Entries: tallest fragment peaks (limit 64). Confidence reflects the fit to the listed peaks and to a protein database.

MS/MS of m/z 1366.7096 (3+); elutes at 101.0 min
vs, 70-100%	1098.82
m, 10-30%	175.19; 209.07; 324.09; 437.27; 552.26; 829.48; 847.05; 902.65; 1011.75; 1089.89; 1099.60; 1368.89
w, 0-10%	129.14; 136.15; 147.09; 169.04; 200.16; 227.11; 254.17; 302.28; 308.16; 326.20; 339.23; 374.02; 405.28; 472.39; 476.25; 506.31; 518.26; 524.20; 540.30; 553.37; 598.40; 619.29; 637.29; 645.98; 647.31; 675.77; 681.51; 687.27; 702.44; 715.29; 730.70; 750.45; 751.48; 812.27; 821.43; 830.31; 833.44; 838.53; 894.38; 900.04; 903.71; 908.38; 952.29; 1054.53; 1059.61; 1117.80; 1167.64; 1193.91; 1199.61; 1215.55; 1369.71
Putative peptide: AHDLSLLASSGTHAVTNQVPPLEDYNPATSPVLTEALIR (99%)
PTMs: none | Theoretical neutral mass: 4097.1069 Da | Cleavages seen: 18 of 38 | Taxon: Mycolicibacterium smegmatis | Order not fixed by the main ion series: A1-H2, S10-H13, V15-N17, P20-A28, T29-S30, P31-L33, T34-E35, A36-I38
Assignments: [(136.15, "imm Y"), (175.19, "y1"), (209.07, "b2"), (324.09, "b3"), (437.27, "b4"), (472.39, "y4"), (506.31, "b5-H2O or y9++"), (524.20, "b5"), (619.29, "b6-H2O"), (637.29, "b6"), (645.98, "b13++"), (681.51, "b14++"), (702.44, "y6"), (750.45, "b7"), (751.48, "b7 isotope"), (821.43, "b8"), (829.48, "b17-H2O++"), (838.53, "b17++"), (902.65, "b18++"), (908.38, "b9"), (952.29, "b19++"), (1011.75, "y9"), (1098.82, "y20++ or y10"), (1199.61, "y11")]

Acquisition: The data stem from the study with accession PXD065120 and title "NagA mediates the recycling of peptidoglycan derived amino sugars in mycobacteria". Species sampled: Mycolicibacterium smegmatis. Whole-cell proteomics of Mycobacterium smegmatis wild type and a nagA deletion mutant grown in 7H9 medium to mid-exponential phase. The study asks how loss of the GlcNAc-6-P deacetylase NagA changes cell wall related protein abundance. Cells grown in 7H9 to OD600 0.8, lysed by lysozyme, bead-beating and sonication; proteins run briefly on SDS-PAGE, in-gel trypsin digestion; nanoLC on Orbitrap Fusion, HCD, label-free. Recorded for this sample: material: whole cells; medium: Middlebrook 7H9; time: mid-exponential phase (OD600 0.8); genotype: wild type. The digestion used trypsin. The data come from Orbitrap Fusion. The fragment scans are low resolution (about ±0.5 m/z).